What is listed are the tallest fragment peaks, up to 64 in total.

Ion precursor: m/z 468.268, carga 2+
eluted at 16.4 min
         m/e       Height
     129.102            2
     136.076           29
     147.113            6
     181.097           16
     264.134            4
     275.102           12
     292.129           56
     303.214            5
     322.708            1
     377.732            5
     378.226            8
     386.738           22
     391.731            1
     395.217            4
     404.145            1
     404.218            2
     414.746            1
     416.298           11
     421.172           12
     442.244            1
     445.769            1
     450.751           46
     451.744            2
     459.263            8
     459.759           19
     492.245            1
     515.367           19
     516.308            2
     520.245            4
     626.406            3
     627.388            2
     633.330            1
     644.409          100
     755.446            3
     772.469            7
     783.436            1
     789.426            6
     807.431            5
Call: YQEVLRK [0.99]
Modifications: none
Formula: C42H70N12O12
Intensity explained: 81%
Cleavages seen: 6 of 6
Stretches of unproven order: none
Peak identities: y1-H2O = 129.102; imm Y = 136.076; y1 = 147.113; a2 = 264.134; b2-NH3 = 275.102; b2 = 292.129; y2 = 303.214; y5^2 = 322.708; y6-H2O^2 = 377.732; y6-NH3^2 = 378.226; y6^2 = 386.738; b6^2 = 395.217; b3-NH3 = 404.145; y3 = 416.298; b3 = 421.172; p-H2O^2 = 459.263; p-NH3^2 = 459.759; a4 = 492.245; y4 = 515.367; b4 = 520.245; y5-NH3 = 627.388; b5 = 633.330; y5 = 644.409; y6-NH3 = 755.446; y6 = 772.469; b6 = 789.426

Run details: Fragmentation technique: HCD. Origin: chemical peptide synthesis.